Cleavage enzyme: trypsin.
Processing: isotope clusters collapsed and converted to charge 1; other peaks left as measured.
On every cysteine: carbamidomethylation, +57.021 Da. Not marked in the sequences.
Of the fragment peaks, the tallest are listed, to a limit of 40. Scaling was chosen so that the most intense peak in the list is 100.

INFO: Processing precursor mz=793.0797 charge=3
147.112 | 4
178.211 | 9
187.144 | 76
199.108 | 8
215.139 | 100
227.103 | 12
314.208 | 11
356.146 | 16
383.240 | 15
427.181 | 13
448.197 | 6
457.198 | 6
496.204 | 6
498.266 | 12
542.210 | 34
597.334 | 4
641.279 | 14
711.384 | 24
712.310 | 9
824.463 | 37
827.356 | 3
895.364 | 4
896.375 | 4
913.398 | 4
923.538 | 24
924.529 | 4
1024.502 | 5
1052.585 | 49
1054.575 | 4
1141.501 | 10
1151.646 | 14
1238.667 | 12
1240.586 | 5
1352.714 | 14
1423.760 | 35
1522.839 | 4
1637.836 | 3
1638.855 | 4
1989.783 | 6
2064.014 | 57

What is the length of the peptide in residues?
22 amino acid residues.

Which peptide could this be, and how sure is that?
1. TLVPEEADVANSVEVLNVDHVK (firm)

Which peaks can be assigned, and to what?
147.112 = y1 | 187.144 = a2 | 199.108 = int. PE-CO | 215.139 = b2 | 227.103 = int. PE | 314.208 = b3 | 356.146 = int. PEE | 383.240 = y3 | 427.181 = int. PEEA | 498.266 = y4 | 542.210 = int. PEEAD | 597.334 = y5 | 641.279 = int. PEEADV | 711.384 = y6 | 824.463 = y7 | 923.538 = y8 | 1052.585 = y9 | 1151.646 = y10 | 1238.667 = y11 | 1352.714 = y12 | 1423.760 = y13 | 1522.839 = y14 | 1637.836 = y15 | 2064.014 = y19

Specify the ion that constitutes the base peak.
The ion observed at m/z 215.139 is b2. It represents the first 2 residues (TL), charge 1+.

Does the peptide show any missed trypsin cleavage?
No missed cleavages.

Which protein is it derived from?
S phase cyclin A-associated protein in the endoplasmic reticulum (LOC113499727, A0A7E5W649, Trichoplusia ni), residues 695 to 716.

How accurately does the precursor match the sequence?
Referenced to the computed m/z of 793.0797, the error is 0.0 ppm.